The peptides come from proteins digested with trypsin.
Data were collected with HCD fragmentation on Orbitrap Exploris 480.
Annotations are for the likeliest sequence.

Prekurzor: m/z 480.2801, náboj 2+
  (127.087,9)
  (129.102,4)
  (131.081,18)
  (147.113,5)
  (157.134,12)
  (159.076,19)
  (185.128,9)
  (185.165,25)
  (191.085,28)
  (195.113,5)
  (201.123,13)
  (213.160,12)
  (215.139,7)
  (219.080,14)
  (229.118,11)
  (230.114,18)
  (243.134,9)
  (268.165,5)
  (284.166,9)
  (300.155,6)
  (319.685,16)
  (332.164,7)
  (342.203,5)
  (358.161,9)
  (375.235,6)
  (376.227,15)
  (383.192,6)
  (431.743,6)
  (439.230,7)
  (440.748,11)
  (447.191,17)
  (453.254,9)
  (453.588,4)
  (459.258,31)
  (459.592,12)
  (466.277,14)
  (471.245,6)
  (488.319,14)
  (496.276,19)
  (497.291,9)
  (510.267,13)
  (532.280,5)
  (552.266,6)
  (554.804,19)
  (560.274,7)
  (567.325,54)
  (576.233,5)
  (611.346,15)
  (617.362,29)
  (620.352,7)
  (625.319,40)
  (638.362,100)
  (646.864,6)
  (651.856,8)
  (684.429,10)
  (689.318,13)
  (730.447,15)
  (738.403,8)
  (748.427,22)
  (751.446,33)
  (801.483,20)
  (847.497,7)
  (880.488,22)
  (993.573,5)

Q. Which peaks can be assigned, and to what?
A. 375.235 y3+ +SLR, 488.319 y4+ +I, 617.362 y5+ +E, 730.447 y6+ +L, 801.483 y7+ +A, 159.076 b2+ +SA, 230.114 b3+ +A, 131.081 a2+

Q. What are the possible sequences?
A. SAALEISLR
Confidence: 99%
Other candidates: nothing close
Another precursor seems to contribute: M(ox)ALDIEIATYRK, 3+, precursor 480.59. Ions: 147.113 y1+, 219.080 b2+, 332.164 b3+, 447.191 b4+, 466.277 y3+, 560.274 b5+, 567.325 y4+, 638.362 y5+, 689.318 b6+, 751.446 y6+, 880.488 y7+, 993.573 y8+